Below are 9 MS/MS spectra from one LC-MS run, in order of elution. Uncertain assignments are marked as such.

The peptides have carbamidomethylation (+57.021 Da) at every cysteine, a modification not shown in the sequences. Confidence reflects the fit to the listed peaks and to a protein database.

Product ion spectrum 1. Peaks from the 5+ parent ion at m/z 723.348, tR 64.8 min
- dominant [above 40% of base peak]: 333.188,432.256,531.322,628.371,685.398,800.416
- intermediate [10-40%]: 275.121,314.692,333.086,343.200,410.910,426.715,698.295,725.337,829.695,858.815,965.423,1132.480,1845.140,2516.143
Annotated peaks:
y3: 333.188
y4: 432.256
y5: 531.322
y6: 628.371
y6++: 314.692
y7: 685.398
y7++: 343.200
y8: 800.416
int. CDG: 333.086
Peptide candidates: {"DHRPPCAQEAPRNMVHPNVICDGCN[+0.9840]GPVVGTR with an M+1 precursor": "55%", "another sequence or form": "45%"}

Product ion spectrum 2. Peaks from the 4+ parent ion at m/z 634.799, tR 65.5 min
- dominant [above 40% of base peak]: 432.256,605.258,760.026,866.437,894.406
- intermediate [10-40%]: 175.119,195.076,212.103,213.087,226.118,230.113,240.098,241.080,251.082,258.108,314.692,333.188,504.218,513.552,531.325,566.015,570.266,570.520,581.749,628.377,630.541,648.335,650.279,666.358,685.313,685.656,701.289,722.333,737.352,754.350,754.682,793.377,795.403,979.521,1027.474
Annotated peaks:
y1: 175.119
y5: 666.358
y6: 795.403
y7: 866.437
y8: 979.521
y13++: 737.352
y20+++: 760.026
y20++++: 570.266
b2: 258.108
b2-H2O: 240.098
b2-NH3: 241.080
b13-H2O++: 701.289
a2: 230.113
int. PQ: 226.118
y20++++ 13C: 570.520
Peptide candidates: {"QEPQGQEHQGGENHLAENTLYR with an M+1 precursor": "85%", "another sequence or form": "15%"}

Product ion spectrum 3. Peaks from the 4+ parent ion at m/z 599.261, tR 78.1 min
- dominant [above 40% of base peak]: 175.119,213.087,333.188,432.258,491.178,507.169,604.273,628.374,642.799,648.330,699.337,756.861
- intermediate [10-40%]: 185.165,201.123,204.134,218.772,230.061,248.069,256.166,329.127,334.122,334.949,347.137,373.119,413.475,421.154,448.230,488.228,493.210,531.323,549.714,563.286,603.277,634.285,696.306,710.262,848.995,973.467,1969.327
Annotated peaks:
y1: 175.119
y5+++: 204.134
y11++: 642.799
y12++: 699.337
y13++: 756.861
b2: 248.069
b3: 347.137
b4: 507.169
y11-NH3++: 634.285
b2-H2O: 230.061
b3-H2O: 329.127
int. CPD: 373.119
int. PDYD: 491.178
Peptide candidates: {"CSVCPDYDLCSVCE[-18.0106]GKGLHR": "20%", "CSVCPDYDLCS[-18.0106]VCEGKGLHR": "15%", "another sequence or form": "65%"}

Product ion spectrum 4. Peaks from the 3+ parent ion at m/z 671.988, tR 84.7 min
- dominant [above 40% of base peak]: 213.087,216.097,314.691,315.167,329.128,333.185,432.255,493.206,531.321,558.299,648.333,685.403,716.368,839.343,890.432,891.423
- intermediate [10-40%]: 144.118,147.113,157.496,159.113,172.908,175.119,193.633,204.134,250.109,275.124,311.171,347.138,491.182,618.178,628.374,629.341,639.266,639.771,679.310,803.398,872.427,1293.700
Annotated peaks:
y1: 175.119
y5: 558.299
y6: 629.341
y7: 716.368
y8: 803.398
y9: 890.432
b2: 216.097
b3: 315.167
y9-H2O: 872.427
Peptide candidates: {"TNVYSDLGSSVSSSAGQTPR with an M+1 precursor": "90%"}

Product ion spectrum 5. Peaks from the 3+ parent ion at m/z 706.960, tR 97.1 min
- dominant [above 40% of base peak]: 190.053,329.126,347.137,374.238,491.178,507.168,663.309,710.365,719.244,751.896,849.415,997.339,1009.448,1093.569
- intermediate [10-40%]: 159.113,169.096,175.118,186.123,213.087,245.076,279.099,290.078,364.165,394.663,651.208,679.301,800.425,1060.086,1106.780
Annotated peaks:
y3++: 159.113
y4: 374.238
y6: 663.309
y8: 849.415
y9: 1009.448
b3: 347.137
b4: 507.168
b6: 719.244
b8: 997.339
b3-H2O: 329.126
int. GK: 186.123
int. PD: 213.087
int. DY: 279.099
int. CE: 290.078
int. PDYD: 491.178
Peptide candidates: {"CSVCPDYDLCSVCEGKGL": "99%"}

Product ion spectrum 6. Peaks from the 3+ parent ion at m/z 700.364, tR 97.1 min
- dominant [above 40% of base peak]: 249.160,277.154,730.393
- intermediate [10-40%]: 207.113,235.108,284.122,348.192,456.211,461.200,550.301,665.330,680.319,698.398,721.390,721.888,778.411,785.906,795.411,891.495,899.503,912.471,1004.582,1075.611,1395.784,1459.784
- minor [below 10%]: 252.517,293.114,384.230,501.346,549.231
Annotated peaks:
y4: 550.301
y5: 665.330
y6: 778.411
y7: 891.495
y8: 1004.582
y9: 1075.611
y13: 1459.784
y13++: 730.393
b2: 277.154
b3: 348.192
y13-CH4SO: 1395.784
y13-CH4SO++: 698.398
y13-H2O++: 721.390
y13-NH3++: 721.888
y14-H2O++: 785.906
a2: 249.160
int. YA-CO: 207.113
int. YA: 235.108
int. PAD: 284.122
int. YE: 293.114
int. PADTA: 456.211
int. AYEP: 461.200
Peptide candidates: {"LYAYEPADTALLLDNM[+15.9949]K[+14.0157]K": "70%", "LYAYEPADTALLLD[+14.0157]NM[+15.9949]KK": "10%", "LYAYEPADTALLLDNM[+15.9949]KK[+14.0157]": "5%"}

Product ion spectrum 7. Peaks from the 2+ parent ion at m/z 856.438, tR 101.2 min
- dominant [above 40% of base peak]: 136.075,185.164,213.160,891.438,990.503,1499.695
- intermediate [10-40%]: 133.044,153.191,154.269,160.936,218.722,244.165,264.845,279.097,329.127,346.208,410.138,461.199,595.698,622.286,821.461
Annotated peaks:
y2: 244.165
y9: 891.438
y10: 990.503
b2: 213.160
b5: 622.286
a2: 185.164
int. YD: 279.097
int. YDM: 410.138
Imm-Y: 136.075
Peptide candidates: {"LVYDMVVSTDSSGLPK with an M+1 precursor": "90%"}

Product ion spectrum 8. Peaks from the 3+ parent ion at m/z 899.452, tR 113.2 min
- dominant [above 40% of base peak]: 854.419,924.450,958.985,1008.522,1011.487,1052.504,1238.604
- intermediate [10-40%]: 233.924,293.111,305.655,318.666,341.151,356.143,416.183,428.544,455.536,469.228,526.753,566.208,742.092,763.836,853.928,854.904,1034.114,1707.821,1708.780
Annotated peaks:
y8: 924.450
y9: 1011.487
y11: 1238.604
y17++: 958.985
y18++: 1008.522
b5: 566.208
int. YE: 293.111
int. PEE: 356.143
int. LPEE: 469.228
Peptide candidates: {"DSYEALVPLPEEIQVSPGDTEIHR with an M+2 precursor": "90%"}

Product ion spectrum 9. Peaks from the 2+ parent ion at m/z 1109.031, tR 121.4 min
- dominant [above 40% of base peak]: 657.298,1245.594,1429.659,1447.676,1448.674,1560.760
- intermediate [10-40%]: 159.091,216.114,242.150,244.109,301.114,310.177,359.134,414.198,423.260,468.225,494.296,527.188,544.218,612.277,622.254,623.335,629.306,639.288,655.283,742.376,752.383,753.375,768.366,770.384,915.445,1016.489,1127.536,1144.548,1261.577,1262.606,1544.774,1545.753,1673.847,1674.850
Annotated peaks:
y2: 310.177
y3: 423.260
y4: 494.296
y5: 623.335
y6: 752.383
y7: 915.445
y8: 1016.489
y9: 1144.548
y10: 1245.594
y11: 1447.676
y12: 1560.760
y13: 1673.847
b2: 244.109
b5: 544.218
b6: 657.298
b7: 770.384
y9-NH3: 1127.536
y11-H2O: 1429.659
b5-NH3: 527.188
b6-H2O: 639.288
a2: 216.114
a6: 629.306
int. QL: 242.150
int. GDQ: 301.114
int. WGD: 359.134
int. GDQL: 414.198
Imm-W: 159.091
y11 13C: 1448.674
y13 13C: 1674.850
Peptide candidates: {"GWGDQLIW[+15.9949]TQTYEEALYK": "75%", "another sequence or form": "25%"}

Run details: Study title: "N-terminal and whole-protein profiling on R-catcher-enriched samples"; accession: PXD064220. The sample derives from Homo sapiens. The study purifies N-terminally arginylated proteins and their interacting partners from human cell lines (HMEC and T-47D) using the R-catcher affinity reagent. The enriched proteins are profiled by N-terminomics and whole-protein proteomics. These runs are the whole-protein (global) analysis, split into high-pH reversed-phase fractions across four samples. Sample details: material: cell line lysate, R-catcher-enriched proteins; treatment: R-catcher pull-down (N-terminal arginylation binder); extract: whole-protein tryptic digest, high-pH RPLC fractionated; fraction: high-pH fraction 11. Proteolysis was carried out with trypsin. MS instrument: Q Exactive | fragmentation: HCD.